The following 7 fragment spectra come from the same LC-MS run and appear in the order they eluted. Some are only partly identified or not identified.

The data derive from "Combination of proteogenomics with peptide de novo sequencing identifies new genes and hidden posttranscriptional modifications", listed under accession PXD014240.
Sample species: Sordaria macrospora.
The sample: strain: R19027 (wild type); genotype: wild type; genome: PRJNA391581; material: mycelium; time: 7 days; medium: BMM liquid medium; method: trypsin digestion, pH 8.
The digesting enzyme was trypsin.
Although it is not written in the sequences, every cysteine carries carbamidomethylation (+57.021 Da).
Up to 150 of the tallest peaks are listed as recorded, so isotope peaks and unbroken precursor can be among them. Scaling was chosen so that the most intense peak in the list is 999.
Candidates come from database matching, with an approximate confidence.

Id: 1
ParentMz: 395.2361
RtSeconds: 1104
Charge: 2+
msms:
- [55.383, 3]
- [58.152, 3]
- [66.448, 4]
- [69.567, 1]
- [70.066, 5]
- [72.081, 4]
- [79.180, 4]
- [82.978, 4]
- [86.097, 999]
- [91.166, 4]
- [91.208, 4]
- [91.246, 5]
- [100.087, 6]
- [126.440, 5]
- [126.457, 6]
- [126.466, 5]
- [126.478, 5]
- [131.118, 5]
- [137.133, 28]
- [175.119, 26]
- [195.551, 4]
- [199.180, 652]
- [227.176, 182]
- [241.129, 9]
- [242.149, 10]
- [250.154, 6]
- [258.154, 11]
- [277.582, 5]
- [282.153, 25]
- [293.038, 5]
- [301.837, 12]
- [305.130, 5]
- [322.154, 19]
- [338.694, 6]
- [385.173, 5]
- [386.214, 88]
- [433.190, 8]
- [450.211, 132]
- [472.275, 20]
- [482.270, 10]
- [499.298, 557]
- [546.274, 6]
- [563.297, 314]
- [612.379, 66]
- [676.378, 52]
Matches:
- LIALGM(+15.99)R 65%
Peak annotations: imm(L/I) = 86.097; a2 = 199.180; y5-CH4SO = 499.298; y5 = 563.297; b2 = 227.176; y6-CH4SO = 612.379; y6 = 676.378; y1 = 175.119; y5++ = 282.153; y2 = 322.154; y2-CH4SO = 258.154; int ALG = 242.149; y5-NH3 = 546.274; y6++ = 338.694; y5-CH4SO++ = 250.154; y2-NH3 = 305.130

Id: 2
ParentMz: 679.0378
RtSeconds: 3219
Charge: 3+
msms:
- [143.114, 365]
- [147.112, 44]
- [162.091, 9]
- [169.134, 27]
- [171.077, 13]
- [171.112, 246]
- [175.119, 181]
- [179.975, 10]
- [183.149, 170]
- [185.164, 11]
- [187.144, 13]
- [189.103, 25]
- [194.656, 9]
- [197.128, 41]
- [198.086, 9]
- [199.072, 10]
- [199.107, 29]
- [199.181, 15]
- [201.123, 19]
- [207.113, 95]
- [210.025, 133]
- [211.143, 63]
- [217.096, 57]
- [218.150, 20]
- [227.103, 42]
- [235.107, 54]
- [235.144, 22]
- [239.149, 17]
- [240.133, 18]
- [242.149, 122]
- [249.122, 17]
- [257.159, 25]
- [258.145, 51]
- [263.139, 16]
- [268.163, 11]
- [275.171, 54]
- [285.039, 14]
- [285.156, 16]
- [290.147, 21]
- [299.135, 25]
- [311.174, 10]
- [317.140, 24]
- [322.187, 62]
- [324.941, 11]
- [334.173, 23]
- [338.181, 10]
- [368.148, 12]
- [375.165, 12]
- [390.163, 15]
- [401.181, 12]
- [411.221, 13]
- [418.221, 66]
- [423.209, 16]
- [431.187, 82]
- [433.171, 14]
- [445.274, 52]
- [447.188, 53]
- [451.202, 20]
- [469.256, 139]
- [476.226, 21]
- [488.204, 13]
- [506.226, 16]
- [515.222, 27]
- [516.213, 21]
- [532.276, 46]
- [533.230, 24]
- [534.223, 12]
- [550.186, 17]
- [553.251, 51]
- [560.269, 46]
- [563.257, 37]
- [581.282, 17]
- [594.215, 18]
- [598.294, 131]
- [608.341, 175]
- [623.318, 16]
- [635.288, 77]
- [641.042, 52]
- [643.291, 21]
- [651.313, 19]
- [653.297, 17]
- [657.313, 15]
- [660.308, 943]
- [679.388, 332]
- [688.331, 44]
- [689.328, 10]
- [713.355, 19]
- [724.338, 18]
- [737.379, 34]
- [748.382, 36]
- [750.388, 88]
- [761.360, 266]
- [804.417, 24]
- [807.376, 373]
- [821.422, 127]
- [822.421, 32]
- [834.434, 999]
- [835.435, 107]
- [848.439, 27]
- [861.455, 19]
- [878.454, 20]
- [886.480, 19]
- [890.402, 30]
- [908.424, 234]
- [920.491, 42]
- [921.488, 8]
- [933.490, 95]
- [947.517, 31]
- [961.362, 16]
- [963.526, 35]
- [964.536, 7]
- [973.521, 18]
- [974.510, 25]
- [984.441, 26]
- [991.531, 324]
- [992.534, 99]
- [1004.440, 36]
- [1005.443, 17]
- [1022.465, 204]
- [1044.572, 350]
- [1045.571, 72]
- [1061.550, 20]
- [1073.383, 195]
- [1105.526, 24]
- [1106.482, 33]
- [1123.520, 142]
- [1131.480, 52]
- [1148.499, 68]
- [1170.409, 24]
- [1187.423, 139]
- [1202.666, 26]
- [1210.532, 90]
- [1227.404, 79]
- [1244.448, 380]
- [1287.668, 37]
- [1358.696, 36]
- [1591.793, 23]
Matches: unassigned

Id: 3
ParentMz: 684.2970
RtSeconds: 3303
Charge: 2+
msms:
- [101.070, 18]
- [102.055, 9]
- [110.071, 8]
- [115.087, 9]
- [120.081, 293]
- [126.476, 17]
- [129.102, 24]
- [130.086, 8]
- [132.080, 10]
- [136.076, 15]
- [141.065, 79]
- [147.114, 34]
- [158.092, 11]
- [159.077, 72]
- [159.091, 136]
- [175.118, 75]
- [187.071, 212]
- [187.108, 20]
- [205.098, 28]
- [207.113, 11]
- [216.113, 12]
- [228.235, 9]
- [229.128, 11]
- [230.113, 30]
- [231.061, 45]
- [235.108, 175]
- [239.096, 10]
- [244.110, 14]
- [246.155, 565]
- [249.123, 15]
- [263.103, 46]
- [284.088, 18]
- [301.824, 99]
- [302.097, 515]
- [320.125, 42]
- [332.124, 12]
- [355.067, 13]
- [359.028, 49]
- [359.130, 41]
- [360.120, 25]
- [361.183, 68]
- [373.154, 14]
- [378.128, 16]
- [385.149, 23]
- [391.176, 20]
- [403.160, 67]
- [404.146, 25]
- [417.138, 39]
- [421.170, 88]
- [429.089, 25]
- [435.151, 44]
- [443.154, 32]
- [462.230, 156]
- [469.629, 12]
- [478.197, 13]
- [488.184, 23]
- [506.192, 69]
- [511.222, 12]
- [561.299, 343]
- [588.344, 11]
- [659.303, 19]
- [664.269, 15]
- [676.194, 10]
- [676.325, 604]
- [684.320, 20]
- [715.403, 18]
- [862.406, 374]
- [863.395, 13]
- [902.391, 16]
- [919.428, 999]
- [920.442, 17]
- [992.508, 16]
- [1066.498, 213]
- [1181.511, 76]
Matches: unknown

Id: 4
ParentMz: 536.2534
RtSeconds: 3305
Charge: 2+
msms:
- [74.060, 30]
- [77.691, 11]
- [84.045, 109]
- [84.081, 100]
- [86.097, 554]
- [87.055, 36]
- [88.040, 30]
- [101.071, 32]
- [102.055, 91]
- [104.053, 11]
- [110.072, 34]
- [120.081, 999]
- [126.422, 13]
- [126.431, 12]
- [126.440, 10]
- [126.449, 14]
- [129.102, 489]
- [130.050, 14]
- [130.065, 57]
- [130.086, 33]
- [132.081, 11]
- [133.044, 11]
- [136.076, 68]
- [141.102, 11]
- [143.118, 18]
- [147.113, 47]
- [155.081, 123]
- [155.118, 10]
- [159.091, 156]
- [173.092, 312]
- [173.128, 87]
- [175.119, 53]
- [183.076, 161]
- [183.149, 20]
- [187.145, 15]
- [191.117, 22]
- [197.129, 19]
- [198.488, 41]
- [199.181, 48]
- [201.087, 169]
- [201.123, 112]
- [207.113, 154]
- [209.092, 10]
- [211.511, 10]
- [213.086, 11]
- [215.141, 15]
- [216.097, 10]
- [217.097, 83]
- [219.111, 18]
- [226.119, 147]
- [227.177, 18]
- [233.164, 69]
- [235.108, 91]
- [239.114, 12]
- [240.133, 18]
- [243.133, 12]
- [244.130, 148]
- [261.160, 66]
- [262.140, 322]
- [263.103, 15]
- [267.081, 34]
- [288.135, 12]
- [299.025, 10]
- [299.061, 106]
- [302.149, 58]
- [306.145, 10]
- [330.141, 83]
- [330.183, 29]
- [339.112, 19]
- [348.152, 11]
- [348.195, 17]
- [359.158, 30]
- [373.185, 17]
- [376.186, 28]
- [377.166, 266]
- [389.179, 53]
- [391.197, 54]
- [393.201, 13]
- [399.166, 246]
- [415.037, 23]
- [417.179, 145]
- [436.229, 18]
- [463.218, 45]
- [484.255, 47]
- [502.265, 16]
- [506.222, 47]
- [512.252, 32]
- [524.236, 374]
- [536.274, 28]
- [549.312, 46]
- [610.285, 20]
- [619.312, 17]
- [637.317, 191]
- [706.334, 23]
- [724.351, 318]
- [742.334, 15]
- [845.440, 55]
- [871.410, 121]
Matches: no peptide assigned

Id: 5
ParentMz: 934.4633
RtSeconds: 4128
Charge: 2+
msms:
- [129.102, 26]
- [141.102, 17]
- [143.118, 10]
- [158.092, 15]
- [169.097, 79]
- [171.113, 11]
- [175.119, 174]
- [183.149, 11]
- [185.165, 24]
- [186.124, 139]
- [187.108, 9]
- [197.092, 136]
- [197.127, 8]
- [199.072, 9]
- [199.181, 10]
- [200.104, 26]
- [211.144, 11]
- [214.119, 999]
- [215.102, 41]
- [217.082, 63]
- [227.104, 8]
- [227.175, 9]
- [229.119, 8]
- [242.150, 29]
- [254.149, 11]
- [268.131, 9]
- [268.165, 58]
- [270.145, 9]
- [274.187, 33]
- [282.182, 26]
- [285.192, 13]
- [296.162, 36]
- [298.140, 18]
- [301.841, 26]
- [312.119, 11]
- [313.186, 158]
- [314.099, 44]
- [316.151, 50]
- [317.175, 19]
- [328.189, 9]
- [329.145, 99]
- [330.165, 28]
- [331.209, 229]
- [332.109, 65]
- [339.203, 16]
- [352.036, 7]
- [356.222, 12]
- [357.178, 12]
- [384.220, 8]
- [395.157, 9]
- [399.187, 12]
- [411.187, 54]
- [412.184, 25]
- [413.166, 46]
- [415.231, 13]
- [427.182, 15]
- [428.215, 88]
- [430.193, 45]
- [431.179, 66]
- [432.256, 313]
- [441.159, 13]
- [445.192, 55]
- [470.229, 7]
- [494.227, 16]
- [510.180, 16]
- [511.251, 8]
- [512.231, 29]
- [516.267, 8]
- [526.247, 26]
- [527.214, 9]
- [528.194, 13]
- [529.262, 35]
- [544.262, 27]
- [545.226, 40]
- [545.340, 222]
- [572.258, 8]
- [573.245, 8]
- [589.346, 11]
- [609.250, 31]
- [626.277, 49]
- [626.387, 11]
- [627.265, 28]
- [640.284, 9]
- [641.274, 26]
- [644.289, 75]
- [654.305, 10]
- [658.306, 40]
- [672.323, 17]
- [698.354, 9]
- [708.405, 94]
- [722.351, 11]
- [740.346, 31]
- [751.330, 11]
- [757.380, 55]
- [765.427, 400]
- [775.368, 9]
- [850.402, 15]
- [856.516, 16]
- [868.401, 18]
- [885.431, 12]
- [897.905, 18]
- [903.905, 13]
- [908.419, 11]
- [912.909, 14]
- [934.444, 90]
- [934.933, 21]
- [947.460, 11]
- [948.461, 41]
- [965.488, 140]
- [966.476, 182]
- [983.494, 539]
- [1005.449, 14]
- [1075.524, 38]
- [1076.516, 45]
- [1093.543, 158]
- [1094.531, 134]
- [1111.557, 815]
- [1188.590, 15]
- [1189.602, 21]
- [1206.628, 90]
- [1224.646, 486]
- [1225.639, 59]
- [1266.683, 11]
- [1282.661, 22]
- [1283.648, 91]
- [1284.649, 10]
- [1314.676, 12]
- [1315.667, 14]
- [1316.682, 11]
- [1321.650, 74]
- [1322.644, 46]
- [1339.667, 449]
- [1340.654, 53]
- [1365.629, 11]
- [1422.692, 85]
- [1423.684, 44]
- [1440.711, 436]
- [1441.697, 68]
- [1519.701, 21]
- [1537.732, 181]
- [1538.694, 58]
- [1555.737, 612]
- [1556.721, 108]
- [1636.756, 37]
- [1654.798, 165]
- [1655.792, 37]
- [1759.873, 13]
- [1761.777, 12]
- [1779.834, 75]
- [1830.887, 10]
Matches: not identified

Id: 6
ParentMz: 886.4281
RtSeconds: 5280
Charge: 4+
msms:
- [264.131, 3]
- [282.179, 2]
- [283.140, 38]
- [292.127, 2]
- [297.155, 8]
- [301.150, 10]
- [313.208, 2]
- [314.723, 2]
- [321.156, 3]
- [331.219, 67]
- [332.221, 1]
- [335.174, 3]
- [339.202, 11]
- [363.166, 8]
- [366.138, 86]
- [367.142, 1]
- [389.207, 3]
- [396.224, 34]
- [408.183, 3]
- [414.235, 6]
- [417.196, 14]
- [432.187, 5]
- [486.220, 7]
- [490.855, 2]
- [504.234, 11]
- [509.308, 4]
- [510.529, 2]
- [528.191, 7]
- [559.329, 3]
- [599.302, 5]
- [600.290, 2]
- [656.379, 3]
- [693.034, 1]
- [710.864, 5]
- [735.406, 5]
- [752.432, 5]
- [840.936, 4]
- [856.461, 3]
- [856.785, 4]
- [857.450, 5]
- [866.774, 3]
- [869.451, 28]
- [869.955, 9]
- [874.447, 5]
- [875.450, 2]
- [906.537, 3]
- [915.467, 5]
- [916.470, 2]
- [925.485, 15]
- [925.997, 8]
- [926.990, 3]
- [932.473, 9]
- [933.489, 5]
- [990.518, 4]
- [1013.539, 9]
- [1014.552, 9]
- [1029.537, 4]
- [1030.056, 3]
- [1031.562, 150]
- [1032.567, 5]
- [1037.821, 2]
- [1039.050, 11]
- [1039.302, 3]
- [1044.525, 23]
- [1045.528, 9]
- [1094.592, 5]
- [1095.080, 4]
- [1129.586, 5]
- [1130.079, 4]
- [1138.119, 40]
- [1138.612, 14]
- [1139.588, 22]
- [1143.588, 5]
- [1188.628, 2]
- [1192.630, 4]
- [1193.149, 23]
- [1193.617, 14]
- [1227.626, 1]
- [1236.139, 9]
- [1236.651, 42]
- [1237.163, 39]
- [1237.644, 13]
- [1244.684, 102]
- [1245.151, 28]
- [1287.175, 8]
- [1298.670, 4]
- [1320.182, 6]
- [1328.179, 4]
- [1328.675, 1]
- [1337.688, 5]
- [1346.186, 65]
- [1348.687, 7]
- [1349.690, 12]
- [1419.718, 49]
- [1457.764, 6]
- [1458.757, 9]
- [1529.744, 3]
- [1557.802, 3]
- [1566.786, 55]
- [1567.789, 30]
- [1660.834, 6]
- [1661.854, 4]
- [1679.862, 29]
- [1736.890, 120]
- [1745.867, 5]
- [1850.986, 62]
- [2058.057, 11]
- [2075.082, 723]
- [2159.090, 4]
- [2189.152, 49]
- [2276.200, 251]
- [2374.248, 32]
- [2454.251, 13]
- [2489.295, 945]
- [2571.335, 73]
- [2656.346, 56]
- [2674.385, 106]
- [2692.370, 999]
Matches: unknown

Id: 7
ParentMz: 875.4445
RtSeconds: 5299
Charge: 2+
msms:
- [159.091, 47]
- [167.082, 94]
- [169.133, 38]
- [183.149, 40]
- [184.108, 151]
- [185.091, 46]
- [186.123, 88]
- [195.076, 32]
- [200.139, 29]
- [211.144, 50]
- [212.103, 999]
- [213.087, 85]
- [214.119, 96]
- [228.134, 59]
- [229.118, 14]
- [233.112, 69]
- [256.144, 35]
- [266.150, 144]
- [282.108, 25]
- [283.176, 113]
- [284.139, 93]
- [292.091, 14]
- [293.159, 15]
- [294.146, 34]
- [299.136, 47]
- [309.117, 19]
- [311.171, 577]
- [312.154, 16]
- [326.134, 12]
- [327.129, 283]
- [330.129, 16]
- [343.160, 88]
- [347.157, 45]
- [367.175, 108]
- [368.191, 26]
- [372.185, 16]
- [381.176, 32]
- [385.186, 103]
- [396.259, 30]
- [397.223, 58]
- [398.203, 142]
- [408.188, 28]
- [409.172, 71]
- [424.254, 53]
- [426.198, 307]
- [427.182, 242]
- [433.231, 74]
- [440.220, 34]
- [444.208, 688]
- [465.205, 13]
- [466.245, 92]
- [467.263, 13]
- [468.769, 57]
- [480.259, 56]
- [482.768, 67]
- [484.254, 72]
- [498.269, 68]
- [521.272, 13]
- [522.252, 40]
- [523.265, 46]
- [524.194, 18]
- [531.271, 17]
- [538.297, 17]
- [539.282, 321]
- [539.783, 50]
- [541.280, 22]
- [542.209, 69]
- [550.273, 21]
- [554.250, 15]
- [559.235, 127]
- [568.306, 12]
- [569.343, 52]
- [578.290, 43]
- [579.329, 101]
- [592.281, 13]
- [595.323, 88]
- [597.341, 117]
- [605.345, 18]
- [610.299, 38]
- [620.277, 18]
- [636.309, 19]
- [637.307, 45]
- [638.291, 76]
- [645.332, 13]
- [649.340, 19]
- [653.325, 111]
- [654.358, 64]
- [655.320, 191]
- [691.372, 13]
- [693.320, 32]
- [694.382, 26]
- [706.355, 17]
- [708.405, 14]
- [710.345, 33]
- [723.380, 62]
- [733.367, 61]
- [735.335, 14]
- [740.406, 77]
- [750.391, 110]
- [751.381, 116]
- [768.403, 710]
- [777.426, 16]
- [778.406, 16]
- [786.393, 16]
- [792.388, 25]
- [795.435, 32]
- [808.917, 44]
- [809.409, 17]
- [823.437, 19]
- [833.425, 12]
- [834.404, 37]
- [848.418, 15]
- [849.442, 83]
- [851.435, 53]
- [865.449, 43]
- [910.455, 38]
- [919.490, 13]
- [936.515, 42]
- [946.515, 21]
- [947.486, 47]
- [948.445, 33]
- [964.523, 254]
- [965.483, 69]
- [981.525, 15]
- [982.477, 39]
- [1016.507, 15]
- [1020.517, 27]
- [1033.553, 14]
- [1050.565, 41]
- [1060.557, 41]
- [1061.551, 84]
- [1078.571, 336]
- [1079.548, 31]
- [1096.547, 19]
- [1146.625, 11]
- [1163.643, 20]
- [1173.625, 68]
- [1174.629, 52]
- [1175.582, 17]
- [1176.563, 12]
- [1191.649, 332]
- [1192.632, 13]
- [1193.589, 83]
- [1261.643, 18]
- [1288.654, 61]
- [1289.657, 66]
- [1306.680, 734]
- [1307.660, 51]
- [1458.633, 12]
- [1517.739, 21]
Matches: no confident match